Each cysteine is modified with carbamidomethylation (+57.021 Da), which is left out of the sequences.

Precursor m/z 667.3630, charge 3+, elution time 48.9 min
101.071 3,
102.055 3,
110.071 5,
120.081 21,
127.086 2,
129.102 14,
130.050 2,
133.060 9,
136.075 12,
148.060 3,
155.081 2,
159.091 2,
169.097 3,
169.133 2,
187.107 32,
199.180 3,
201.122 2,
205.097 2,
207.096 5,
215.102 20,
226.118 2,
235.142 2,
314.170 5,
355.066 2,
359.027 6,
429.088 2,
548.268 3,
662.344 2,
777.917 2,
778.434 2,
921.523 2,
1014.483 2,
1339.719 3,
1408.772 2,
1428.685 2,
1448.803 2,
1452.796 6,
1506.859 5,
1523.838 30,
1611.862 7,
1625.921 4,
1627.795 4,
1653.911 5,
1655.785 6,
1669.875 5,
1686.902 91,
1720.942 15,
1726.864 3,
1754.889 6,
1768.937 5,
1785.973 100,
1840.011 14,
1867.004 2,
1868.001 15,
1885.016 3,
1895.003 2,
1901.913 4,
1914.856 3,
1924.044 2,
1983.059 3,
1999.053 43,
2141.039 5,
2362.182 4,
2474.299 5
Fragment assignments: y(16) = 1785.973 | y(15) = 1686.902 | a(2) = 187.107 | y(14) = 1523.838 | Imm-F = 120.081 | b(2) = 215.102 | b(15) = 1720.942 | b(16) = 1868.001 | a(16) = 1840.011 | Imm-Y = 136.075 | y(2) = 133.060 | y(13) = 1452.796 | y(15)-NH3 = 1669.875 | y(16)-NH3 = 1768.937 | b(3) = 314.170 | y(12) = 1339.719 | b(5) = 548.268 | Imm-Q = 101.071 | internal GF = 205.097
Suggested sequence: DVVYALKRQGRTLYGFGG [probable, 90%]
Modified residues: none | Intensity explained: 67% | Bonds covered: 7 of 17 | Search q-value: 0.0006

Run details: Sample: Mus musculus. Sample conditions: extract: 80% acetonitrile supernatant, HLB solid phase extraction, reduced and alkylated peptides. Measurement was carried out with no protease digestion. Measured on Q Exactive.